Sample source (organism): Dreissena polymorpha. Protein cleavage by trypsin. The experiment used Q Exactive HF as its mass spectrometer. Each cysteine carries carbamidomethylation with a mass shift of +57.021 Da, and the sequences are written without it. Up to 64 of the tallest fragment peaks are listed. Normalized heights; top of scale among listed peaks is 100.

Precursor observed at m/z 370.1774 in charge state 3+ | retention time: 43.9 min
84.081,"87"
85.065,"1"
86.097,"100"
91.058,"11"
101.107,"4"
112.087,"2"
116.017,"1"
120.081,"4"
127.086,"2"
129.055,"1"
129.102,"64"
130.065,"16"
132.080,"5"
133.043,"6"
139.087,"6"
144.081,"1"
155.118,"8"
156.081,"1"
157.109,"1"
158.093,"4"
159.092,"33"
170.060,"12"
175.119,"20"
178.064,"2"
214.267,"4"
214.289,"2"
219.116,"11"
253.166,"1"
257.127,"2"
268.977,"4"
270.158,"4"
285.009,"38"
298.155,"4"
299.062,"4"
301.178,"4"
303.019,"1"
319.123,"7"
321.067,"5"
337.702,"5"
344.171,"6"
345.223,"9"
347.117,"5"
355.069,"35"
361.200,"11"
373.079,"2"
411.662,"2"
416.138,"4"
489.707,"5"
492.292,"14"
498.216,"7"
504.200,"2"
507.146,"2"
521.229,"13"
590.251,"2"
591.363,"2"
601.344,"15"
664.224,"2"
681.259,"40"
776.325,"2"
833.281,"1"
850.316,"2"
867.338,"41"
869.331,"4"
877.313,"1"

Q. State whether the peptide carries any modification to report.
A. None to report.

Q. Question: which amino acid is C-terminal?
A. R, that is, arginine.

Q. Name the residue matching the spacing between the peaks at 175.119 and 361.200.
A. The observed gap, 186.081, agrees with the residue mass of tryptophan (W), 186.079.

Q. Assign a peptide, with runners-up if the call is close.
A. IKWCCWR - 0.99

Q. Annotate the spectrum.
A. {"imm. K-NH3": 84.08, "imm. L/I": 86.10, "imm. K": 101.11, "imm. R-NH3": 112.09, "imm. C(cam)": 133.04, "y1-H2O": 157.11, "y1-NH3": 158.09, "imm. W": 159.09, "y1": 175.12, "y2-NH3": 344.17, "y2": 361.20, "y6-NH3^2+": 489.71, "y6^2+": 498.22, "y3-NH3": 504.20, "internal-WCC": 507.15, "y3": 521.23, "y4": 681.26, "y5-NH3": 850.32, "y5": 867.34}

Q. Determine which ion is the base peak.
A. m/z 86.097 = imm. L/I; the immonium ion of leucine or isoleucine.